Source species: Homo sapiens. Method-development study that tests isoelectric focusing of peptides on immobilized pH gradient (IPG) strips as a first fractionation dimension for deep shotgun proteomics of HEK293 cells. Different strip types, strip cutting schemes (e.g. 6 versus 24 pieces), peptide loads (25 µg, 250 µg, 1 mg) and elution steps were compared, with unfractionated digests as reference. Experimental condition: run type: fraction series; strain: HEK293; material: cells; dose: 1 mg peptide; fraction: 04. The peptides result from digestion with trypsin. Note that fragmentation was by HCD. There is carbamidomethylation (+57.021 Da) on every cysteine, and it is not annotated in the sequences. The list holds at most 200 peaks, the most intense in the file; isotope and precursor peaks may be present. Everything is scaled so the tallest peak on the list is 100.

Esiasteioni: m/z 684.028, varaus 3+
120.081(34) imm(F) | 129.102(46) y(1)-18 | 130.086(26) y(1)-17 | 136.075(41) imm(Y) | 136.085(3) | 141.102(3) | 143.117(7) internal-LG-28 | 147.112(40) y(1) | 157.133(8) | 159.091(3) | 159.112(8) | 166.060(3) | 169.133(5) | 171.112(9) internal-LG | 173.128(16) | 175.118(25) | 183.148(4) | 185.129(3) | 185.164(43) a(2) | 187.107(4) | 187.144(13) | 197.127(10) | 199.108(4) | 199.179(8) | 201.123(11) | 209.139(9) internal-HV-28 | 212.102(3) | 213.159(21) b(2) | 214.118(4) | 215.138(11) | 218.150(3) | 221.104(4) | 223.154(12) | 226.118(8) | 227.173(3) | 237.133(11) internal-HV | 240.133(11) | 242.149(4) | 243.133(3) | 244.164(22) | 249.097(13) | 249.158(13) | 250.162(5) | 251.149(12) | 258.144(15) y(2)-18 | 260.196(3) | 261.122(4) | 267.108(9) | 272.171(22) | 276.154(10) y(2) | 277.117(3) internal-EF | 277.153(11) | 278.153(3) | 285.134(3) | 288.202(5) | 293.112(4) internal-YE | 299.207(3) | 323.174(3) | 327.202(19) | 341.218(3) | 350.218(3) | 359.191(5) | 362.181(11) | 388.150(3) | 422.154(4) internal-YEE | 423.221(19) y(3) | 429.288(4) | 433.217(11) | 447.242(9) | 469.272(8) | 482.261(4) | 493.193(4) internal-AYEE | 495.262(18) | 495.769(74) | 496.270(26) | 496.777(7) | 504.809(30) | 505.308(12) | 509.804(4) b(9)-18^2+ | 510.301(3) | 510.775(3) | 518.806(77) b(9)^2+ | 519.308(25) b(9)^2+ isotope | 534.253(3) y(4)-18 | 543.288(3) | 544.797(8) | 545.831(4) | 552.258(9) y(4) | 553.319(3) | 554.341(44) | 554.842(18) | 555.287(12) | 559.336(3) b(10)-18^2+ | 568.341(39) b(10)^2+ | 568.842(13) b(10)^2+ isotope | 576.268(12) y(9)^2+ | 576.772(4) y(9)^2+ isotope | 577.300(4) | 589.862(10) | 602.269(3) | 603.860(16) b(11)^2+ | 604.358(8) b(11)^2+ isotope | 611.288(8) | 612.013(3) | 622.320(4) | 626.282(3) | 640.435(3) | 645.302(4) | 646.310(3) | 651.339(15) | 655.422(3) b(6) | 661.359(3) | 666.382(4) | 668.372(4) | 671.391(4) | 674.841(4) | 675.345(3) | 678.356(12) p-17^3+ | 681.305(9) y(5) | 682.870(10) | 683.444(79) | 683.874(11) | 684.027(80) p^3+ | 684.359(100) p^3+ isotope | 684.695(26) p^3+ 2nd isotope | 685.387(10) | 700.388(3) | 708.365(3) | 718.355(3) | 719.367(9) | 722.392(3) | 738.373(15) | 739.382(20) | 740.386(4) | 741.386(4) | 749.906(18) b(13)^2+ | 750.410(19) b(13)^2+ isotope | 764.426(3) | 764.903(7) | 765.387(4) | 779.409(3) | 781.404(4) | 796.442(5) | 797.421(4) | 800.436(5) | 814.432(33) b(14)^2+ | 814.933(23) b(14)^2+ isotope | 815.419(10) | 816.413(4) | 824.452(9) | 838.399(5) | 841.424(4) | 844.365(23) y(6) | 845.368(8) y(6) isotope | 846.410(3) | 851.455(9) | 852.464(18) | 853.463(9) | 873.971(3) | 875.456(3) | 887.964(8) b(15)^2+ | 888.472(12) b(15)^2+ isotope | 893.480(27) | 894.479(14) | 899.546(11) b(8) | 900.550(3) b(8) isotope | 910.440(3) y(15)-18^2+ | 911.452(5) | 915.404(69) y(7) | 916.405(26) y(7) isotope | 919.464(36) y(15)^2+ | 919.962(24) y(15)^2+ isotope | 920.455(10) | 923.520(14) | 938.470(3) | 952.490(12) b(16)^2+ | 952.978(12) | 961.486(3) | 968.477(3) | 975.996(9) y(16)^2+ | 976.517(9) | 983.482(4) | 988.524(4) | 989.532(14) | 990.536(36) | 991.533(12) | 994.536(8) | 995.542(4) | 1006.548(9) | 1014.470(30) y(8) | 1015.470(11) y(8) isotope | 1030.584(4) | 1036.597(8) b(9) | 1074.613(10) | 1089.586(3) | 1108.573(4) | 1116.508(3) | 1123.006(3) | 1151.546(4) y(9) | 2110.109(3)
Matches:
* VLGTRKLMHVAYEEFEK | 99%
Mods: none | Bond coverage: 12 of 16 | Protein's organism: Homo sapiens | Neutral mass: 2049.062 Da